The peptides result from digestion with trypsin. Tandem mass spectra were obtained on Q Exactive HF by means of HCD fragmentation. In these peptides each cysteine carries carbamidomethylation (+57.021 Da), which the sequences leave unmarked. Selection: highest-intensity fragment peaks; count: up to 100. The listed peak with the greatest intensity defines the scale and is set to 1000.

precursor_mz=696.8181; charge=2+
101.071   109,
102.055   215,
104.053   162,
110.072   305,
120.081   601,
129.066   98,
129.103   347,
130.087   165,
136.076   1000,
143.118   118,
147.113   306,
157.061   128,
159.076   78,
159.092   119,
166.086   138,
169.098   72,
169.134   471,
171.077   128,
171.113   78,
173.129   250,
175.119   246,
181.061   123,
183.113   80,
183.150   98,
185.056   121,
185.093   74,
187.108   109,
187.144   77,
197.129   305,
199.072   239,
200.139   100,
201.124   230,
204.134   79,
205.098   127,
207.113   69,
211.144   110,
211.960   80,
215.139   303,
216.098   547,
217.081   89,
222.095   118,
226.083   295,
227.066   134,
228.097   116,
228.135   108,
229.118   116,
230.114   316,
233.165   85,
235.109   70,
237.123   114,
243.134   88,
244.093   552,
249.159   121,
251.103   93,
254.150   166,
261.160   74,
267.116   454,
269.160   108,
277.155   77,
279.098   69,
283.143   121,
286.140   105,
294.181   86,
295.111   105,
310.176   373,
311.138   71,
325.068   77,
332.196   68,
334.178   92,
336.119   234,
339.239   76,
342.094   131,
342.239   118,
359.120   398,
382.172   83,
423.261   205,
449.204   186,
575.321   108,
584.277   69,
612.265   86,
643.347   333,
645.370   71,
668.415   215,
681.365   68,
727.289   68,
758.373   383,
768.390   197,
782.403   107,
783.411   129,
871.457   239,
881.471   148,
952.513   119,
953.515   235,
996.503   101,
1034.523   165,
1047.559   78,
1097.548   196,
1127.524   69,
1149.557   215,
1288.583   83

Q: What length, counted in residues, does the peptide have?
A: The peptide has 11 residues.

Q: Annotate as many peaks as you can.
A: 147.113 [y1 +K] | 310.176 [y2 +Y] | 423.261 [y3 +L] | 643.347 [y5 +GY] | 758.373 [y6 +D] | 871.457 [y7 +I] | 1034.523 [y8 +Y] | 1149.557 [y9 +D] | 244.093 [b2 +NE] | 359.120 [b3 +D] | 129.103 [y1-H2O] | 130.087 [y1-NH3] | 226.083 [b2-H2O] | 227.066 [b2-NH3] | 342.094 [b3-NH3] | 216.098 [a2] | 286.140 [internal IDG] | 334.178 [internal GYL] | 336.119 [internal DGY] | 449.204 [internal YIDG] | 102.055 [E immonium] | 136.076 [Y immonium]

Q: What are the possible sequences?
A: NEDYIDGYLYK (confidence 0.99)